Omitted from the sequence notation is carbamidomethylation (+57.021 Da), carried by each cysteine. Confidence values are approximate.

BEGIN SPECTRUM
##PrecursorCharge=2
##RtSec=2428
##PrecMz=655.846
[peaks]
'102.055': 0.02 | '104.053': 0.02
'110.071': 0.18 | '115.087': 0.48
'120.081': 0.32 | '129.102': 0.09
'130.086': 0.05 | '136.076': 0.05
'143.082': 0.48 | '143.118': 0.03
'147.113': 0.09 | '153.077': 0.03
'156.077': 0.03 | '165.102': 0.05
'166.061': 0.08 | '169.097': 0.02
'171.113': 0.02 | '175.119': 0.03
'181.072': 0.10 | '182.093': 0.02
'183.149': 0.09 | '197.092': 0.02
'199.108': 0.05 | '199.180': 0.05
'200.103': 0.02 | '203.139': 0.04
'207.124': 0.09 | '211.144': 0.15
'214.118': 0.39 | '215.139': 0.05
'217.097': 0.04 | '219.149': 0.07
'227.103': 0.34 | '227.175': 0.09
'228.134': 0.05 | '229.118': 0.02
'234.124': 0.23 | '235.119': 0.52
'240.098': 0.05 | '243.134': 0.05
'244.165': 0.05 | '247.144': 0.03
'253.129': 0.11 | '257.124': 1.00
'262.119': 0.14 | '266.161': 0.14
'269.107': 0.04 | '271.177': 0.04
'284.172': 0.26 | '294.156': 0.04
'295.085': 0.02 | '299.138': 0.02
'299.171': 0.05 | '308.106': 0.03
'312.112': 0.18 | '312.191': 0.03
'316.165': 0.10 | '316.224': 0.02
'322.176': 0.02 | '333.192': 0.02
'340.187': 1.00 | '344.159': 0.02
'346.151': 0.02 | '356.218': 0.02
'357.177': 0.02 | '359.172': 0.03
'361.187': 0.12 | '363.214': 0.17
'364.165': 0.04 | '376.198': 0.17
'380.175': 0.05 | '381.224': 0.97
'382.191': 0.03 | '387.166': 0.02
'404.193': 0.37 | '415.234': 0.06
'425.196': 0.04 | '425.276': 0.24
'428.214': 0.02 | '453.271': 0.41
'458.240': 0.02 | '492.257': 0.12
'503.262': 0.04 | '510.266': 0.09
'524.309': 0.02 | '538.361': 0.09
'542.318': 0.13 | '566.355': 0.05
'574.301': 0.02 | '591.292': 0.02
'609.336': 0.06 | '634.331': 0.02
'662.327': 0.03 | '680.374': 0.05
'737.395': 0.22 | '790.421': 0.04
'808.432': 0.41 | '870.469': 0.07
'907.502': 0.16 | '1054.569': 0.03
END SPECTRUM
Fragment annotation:
y1: 147.113
y2: 284.172
y3: 381.224
y4: 510.266
y5: 609.336
y6: 680.374
y7: 737.395
y8: 808.432
y9: 907.502
y10: 1054.569
b1: 143.082
b2: 257.124
b3: 404.193
b4: 503.262
b5: 574.301
y1-18: 129.102
y1-17: 130.086
y2-18: 266.161
y3-18: 363.214
y4-18: 492.257
y8-18: 790.421
b2-17: 240.098
b3-17: 387.166
a1: 115.087
a3: 376.198
internal-VA-28: 143.118
internal-VA: 171.113
internal-EP-28: 199.108
internal-AGA: 200.103
internal-PH-28: 207.124
internal-FV-28: 219.149
internal-EP: 227.103
internal-VAG: 228.134
internal-VE: 229.118
internal-NF-28: 234.124
internal-PH: 235.119
internal-FV: 247.144
internal-NF: 262.119
internal-VAGA: 299.171
internal-EPH-18: 346.151
internal-GAVE: 357.177
internal-NFV: 361.187
internal-EPH: 364.165
imm. E: 102.055
imm. H: 110.071
imm. F: 120.081
Proposed peptide: (+43.01)-VNFVAGAVEPHK
Estimated probability: 0.99
Modifications: carbamylation on the N-terminus
Elemental formula: C59H91N17O17
Calculated monoisotopic mass: 1309.6779 Da
Explained intensity: 64%
Bonds covered: 11 of 11
Measured neutral mass: 1309.677 Da

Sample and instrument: Material from Homo sapiens was analysed. Sample details: clinical group: histologically normal; time: adult; material: monocytes; extract: basic reversed-phase peptide fractionation; method: basic reversed-phase fractionation, LTQ Orbitrap Velos; fraction: 10. Digestion of the proteins employed trypsin. The method of fragmentation was HCD.